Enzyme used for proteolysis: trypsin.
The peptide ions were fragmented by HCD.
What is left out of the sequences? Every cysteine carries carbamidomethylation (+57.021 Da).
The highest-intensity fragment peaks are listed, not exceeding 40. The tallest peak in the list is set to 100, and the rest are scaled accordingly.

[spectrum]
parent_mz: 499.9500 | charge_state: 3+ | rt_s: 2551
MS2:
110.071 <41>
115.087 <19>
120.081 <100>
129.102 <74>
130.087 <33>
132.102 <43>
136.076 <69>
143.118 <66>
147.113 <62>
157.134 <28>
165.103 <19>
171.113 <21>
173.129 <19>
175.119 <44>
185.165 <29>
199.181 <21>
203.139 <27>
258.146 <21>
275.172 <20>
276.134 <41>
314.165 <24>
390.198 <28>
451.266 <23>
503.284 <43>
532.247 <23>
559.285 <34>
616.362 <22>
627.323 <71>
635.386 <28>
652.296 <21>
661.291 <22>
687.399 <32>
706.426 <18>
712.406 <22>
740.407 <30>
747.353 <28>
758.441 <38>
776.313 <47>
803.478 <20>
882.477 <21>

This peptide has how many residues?
Peptide length = 13 residues.

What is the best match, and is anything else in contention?
* ERNVQIAAILDQK (confidence 0.99)

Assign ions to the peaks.
y1 = 147.113; y2 = 275.172; y3 = 390.198; y4 = 503.284; y5 = 616.362; y6 = 687.399; y7 = 758.441; b5 = 627.323; b5^2 = 314.165; b6 = 740.407; b8 = 882.477; y1-18 = 129.102; y1-17 = 130.087; y2-17 = 258.146; a6 = 712.406

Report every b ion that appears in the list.
b5, b6 and b8.

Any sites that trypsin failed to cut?
1 (after R2).

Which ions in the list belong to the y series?
y1, y2, y3, y4, y5, y6 and y7.